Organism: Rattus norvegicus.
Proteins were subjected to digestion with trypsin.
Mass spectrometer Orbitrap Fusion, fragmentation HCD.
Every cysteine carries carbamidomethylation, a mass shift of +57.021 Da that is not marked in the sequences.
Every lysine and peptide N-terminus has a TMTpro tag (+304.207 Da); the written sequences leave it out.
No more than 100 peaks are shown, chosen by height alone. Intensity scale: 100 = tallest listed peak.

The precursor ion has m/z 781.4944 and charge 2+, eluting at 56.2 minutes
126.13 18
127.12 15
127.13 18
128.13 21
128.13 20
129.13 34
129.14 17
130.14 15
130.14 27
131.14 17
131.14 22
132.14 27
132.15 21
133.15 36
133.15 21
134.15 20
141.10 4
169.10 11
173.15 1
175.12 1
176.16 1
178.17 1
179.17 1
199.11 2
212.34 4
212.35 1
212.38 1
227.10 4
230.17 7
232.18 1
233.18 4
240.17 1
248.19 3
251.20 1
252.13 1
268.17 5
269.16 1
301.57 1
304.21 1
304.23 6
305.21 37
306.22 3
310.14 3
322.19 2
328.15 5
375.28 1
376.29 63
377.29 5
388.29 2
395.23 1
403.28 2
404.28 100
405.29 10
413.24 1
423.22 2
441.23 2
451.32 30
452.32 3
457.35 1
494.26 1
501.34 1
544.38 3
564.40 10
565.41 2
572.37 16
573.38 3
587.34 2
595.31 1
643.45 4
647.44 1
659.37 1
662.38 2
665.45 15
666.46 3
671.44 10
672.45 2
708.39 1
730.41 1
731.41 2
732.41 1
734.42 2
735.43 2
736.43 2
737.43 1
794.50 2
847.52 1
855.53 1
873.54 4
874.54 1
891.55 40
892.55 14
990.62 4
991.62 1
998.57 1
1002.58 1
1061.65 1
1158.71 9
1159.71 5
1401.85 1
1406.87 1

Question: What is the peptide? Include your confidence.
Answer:
  VPAVPETLK (99%)

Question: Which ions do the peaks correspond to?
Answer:
reporter ion	126.13
reporter ion	127.12
reporter ion	127.13
reporter ion	128.13
reporter ion	128.13
reporter ion	129.13
reporter ion	129.14
reporter ion	130.14
reporter ion	130.14
reporter ion	131.14
reporter ion	131.14
reporter ion	132.14
reporter ion	132.15
reporter ion	133.15
reporter ion	133.15
reporter ion	134.15
internal-PA-CO	141.10
internal-PA	169.10
internal-PE-CO	199.11
internal-PE	227.10
internal-PAV	268.17
whole tag	305.21
whole tag isotope	306.22
internal-PET-H2O	310.14
internal-PET	328.15
a1	376.29
a1 isotope	377.29
b1	404.28
b1 isotope	405.29
internal-PETL	441.23
y1	451.32
y1 isotope	452.32
internal-PAVPE	494.26
b2	501.34
a3	544.38
y2	564.40
y2 isotope	565.41
b3	572.37
b3 isotope	573.38
internal-PAVPET	595.31
a4	643.45
y3-H2O	647.44
y3	665.45
y3 isotope	666.46
b4	671.44
b4 isotope	672.45
y4	794.50
y5-H2O	873.54
y5-H2O isotope	874.54
y5	891.55
y5 isotope	892.55
y6	990.62
y6 isotope	991.62
y7	1061.65
y8	1158.71
y8 isotope	1159.71

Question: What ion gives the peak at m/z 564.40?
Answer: m/z 564.40 is labelled y2, which refers to the last 2 residues (LK), charge 1+.